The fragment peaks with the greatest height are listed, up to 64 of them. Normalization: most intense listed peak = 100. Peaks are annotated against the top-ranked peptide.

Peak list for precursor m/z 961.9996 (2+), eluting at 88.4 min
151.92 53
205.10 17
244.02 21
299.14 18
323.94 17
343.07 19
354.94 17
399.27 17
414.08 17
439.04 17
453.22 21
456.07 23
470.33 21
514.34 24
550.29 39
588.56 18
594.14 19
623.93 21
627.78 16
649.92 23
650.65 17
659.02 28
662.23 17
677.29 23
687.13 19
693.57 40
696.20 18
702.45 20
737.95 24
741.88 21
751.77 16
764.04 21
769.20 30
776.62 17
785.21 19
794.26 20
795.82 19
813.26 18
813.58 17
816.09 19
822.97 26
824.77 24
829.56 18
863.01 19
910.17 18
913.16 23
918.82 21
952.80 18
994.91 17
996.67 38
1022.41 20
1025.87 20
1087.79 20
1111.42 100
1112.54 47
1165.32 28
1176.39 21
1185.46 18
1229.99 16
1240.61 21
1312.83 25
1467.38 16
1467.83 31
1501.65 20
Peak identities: 1111.42 y10, 1240.61 y11, 1467.83 y14, 343.07 b3, 456.07 b4, 785.21 y7-NH3, 439.04 b4-NH3, 594.14 b6-H2O, 794.26 b8-H2O, 952.80 precursor-H2O++, 1112.54 y10 isotope
Suggested sequence: VNELGVAEPVIQQQGADR - low

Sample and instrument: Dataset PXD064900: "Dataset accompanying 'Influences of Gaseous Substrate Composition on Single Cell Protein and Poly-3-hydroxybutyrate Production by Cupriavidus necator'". The sample was taken from Cupriavidus necator H16. Sample conditions: strain: H16 (ATCC 17699); material: cell pellet; medium: defined minimal medium DSM 55 modified. The protease used was trypsin. Data were collected on Orbitrap Fusion Lumos. Expect fragment mass errors of up to 0.5 m/z.